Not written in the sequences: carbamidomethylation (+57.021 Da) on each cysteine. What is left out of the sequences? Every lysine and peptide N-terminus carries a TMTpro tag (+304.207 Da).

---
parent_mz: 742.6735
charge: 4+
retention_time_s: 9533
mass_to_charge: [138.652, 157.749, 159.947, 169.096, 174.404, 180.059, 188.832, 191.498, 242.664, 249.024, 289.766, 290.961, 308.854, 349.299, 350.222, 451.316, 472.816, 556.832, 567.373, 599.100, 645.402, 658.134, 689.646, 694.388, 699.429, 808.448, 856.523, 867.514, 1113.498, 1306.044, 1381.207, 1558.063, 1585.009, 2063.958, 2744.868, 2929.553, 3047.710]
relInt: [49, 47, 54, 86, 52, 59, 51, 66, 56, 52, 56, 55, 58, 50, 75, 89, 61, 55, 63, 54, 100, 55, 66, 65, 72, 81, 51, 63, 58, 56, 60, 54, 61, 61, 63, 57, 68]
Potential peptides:
#1 KLS[Phospho]EIQITVSAELPAFTK (confidence 0.60)
Observed mass: 2966.665 Da
Explained peaks: y3++ 350.222; y1 451.316; b6-H3PO4++ 645.402; b6++ 694.388; y3 699.429; y5 867.514

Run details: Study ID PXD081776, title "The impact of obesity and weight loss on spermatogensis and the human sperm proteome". organism=Homo sapiens. Sonication, trypsin digestion (S-trap), TMTpro labelling with global internal standard, Fe(III)-NTA phosphopeptide enrichment, high-pH fractionation, nanoLC (180 min gradient) on Q Exactive HF-X. The digestion used trypsin. The fragments were produced by HCD.